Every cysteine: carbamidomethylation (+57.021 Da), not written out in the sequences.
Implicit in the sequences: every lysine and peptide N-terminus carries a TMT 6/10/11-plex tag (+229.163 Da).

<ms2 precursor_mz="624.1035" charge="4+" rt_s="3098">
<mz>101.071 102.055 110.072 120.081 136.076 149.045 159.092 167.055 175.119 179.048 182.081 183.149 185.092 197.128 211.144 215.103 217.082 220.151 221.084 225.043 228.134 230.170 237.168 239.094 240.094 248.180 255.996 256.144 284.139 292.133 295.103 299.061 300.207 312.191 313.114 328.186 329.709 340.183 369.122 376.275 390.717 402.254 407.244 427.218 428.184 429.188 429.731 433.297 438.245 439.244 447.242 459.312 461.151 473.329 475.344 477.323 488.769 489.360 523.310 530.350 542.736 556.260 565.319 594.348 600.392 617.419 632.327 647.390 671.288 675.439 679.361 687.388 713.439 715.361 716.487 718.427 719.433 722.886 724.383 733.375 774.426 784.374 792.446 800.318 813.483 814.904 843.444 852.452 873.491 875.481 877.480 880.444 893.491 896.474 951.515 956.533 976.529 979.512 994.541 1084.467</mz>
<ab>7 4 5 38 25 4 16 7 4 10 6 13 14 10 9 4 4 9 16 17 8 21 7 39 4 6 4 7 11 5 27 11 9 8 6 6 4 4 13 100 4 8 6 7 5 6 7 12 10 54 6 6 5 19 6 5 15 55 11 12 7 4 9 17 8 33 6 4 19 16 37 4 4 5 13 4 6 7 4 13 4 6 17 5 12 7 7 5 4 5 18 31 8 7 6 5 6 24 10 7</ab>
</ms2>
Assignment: ATYNLTTPLTDEDIVQLK - 99%
PTMs: only the fixed ones
Chemical formula: C106[13C]8H187N23[15N]2O36
Precursor error: +2.8 ppm
Matched intensity: 35%
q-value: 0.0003
Taxon: Oceanidesulfovibrio marinus
Observed mass: 2492.385 Da
Residues whose order the peaks leave open: A1-T2, P8-I14
Identified fragments: 101.071 Imm-Q | 102.055 Imm-E | 136.076 Imm-Y | 230.170 intact tag | 312.191 internal-TPL | 328.186 internal-DIV | 376.275 y1 | 402.254 b2 | 427.218 internal-PLTD | 461.151 internal-TDED | 489.360 y2 | 556.260 internal-PLTDE | 565.319 b3 | 600.392 y3-NH3 | 617.419 y3 | 671.288 internal-PLTDED | 679.361 b4 | 716.487 y4 | 792.446 b5 | 875.481 b6-H2O | 893.491 b6 | 956.533 y15-NH3 2+ | 976.529 b7-H2O | 994.541 b7

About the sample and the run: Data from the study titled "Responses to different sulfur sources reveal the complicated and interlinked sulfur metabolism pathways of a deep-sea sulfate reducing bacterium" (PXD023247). Source organism: Oceanidesulfovibrio marinus. Proteolytic enzyme: trypsin. Fragmentation: HCD; instrument: Q Exactive Plus.